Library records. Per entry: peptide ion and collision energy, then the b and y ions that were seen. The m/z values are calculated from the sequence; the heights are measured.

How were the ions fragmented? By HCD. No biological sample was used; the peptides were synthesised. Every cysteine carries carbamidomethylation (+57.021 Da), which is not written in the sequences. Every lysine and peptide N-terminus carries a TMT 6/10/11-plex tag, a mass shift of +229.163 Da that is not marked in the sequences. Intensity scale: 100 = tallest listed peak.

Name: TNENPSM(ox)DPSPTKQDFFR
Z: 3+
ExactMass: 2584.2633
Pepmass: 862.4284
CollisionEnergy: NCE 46
masses: [175.12, 322.19, 331.22, 445.26, 469.26, 535.30, 574.30, 584.28, 585.83, 634.35, 677.87, 688.35, 712.34, 726.40, 785.40, 872.43, 937.47, 1170.65, 1267.70, 1354.73, 1451.78]
heights: [69, 12, 47, 61, 100, 8, 88, 9, 2, 24, 5, 81, 7, 20, 6, 7, 2, 2, 6, 2, 7]
annotation: ["y1", "y2", "b1", "b2", "y3", "y6 2+", "b3", "y4", "y7 2+", "y8 2+", "y9 2+", "b4", "y5", "y10 2+", "b5", "b6", "b13 2+", "y7", "y8", "y9", "y10"]

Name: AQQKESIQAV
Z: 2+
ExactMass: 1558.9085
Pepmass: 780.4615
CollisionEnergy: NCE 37
masses: [118.09, 189.12, 301.21, 317.18, 429.27, 430.27, 522.32, 557.32, 565.83, 566.33, 622.37, 686.40, 721.92, 914.58, 1003.60, 1043.62, 1130.66, 1131.66, 1243.74, 1259.72]
heights: [4, 2, 20, 3, 12, 1, 32, 12, 76, 27, 48, 100, 31, 2, 4, 4, 5, 4, 3, 4]
annotation: ["y1", "y2", "b1", "y3", "b2", "y4", "b5 2+", "b3", "b6 2+", "y8 2+", "b7 2+", "b8 2+", "b9 2+", "b4", "y7", "b5", "b6", "y8", "b7", "y9"]

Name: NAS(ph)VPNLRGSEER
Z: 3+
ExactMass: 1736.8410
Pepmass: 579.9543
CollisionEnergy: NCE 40
masses: [175.12, 304.16, 344.21, 415.25, 423.73, 480.75, 520.24, 529.27, 577.26, 578.81]
heights: [100, 97, 29, 19, 10, 3, 6, 28, 44, 14]
annotation: ["y1", "y2", "b1", "b2", "y7 2+", "y8 2+", "y4", "y9 2+", "y5", "y10 2+"]

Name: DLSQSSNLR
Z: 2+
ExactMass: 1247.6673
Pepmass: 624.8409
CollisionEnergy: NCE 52
masses: [175.12, 288.20, 345.20, 402.25, 458.28, 489.28, 545.31, 576.31, 673.37, 704.37, 760.40, 791.40, 847.44, 904.48, 961.48]
heights: [90, 13, 100, 3, 33, 4, 27, 3, 12, 1, 5, 2, 2, 6, 1]
annotation: ["y1", "y2", "b1", "y3", "b2", "y4", "b3", "y5", "b4", "y6", "b5", "y7", "b6", "y8", "b7"]

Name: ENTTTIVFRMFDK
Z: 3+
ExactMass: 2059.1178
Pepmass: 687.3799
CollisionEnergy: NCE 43
masses: [359.21, 376.28, 473.26, 491.30, 536.79, 574.30, 586.33, 638.37, 642.87, 646.36, 675.35, 693.39, 769.41, 776.40, 785.42, 842.93, 851.46, 889.48, 988.55, 1135.62, 1385.78]
heights: [33, 100, 14, 19, 3, 15, 3, 21, 3, 6, 15, 2, 18, 34, 3, 14, 5, 18, 9, 2, 1]
annotation: ["b1", "y1", "b2", "y2", "y6 2+", "b3", "y7 2+", "y3", "y8 2+", "b9 2+", "b4", "y9 2+", "y4", "b5", "b11 2+", "b12 2+", "y12 2+", "b6", "b7", "b8", "y9"]

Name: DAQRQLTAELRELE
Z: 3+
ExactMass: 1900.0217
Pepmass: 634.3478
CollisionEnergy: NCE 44
masses: [148.06, 261.14, 330.19, 345.20, 350.70, 390.19, 414.73, 416.23, 471.27, 521.80, 544.29, 546.29, 557.31, 621.84, 659.37, 678.38, 679.38, 700.39, 743.40, 756.43, 778.92, 788.41, 828.45, 859.45, 960.50, 1073.58, 1201.64, 1242.66]
heights: [39, 15, 3, 100, 59, 2, 19, 87, 11, 33, 64, 16, 38, 99, 65, 18, 8, 14, 2, 2, 16, 12, 2, 24, 29, 15, 10, 3]
annotation: ["y1", "y2", "y5 2+", "b1", "b4 2+", "y3", "b5 2+", "b2", "b6 2+", "b7 2+", "b3", "y4", "b8 2+", "b9 2+", "y5", "b10 2+", "y11 2+", "b4", "y12 2+", "b11 2+", "y13 2+", "y6", "b5", "y7", "y8", "y9", "y10", "b9"]

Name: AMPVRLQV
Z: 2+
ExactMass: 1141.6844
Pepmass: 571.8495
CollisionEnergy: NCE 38
masses: [246.14, 301.21, 392.74, 432.25, 449.28, 513.31, 628.37, 711.45, 842.49]
heights: [5, 58, 47, 100, 11, 16, 26, 37, 21]
annotation: ["y2", "b1", "b5 2+", "b2", "b6 2+", "b7 2+", "b4", "y6", "y7"]

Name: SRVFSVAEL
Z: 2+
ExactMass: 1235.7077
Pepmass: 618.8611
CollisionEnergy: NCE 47
masses: [132.10, 317.20, 332.18, 360.22, 403.74, 453.27, 473.30, 488.79, 518.28, 553.31, 572.37, 719.44, 806.47, 905.54, 976.58]
heights: [59, 20, 2, 25, 100, 41, 23, 19, 2, 5, 6, 12, 28, 13, 4]
annotation: ["y1", "b1", "y3", "b4 2+", "b5 2+", "b6 2+", "b2", "b7 2+", "y5", "b8 2+", "b3", "b4", "b5", "b6", "b7"]

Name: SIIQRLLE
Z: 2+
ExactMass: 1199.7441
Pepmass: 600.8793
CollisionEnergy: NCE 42
masses: [148.06, 261.14, 317.20, 414.27, 430.29, 470.81, 527.35, 530.33, 543.37, 658.39, 671.43, 771.47, 884.56]
heights: [13, 19, 41, 74, 92, 14, 9, 10, 100, 7, 34, 14, 13]
annotation: ["y1", "y2", "b1", "b5 2+", "b2", "b6 2+", "b7 2+", "y4", "b3", "y5", "b4", "y6", "y7"]

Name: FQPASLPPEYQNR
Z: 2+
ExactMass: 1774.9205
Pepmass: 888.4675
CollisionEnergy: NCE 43
masses: [175.12, 289.16, 377.24, 417.22, 505.30, 580.28, 602.35, 673.39, 709.33, 760.42, 806.38, 873.50, 903.43, 1016.52, 1103.55, 1174.59, 1271.64]
heights: [32, 7, 100, 7, 74, 34, 5, 18, 2, 34, 11, 10, 34, 5, 4, 4, 13]
annotation: ["y1", "y2", "b1", "y3", "b2", "y4", "b3", "b4", "y5", "b5", "y6", "b6", "y7", "y8", "y9", "y10", "y11"]